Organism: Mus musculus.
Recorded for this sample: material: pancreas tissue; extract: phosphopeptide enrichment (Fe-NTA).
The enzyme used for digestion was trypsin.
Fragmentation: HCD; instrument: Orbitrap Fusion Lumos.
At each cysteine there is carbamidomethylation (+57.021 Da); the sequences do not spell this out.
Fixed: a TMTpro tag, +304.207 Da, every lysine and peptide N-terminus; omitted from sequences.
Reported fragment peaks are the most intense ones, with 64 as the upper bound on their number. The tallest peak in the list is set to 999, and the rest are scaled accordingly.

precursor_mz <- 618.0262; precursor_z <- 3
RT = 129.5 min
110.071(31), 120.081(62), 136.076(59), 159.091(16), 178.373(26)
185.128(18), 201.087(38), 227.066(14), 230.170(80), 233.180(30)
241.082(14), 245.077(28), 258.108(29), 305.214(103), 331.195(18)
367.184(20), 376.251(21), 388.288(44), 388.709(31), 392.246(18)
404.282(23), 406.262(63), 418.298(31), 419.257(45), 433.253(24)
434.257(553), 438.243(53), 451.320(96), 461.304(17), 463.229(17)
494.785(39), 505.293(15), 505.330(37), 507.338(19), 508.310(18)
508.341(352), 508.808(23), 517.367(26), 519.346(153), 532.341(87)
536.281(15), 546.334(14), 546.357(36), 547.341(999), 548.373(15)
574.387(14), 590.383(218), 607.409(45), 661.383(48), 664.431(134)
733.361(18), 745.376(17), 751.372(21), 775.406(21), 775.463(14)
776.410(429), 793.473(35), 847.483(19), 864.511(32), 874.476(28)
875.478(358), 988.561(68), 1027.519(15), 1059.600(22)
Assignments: y1 +K (451.320) | y2 +G (508.341) | y3 +V (607.409) | y4 +G (664.431) | y5 +Q[Deamidated] (793.473) | y6 +A (864.511) | b1 +N (419.257) | b2 +I (532.341) | b3 +E (661.383) | b4 +D (776.410) | b5 +V (875.478) | b6 +I (988.561) | b7 +A (1059.600) | y3-NH3 (590.383) | y6-NH3 (847.483) | internal AQ[Deamidated]G (258.108) | whole tag (305.214)
Best hit: NIEDVIAQ[Deamidated]GVGK - 99%
Precursor neutral mass: 1851.057 Da | Stretches of unproven order: none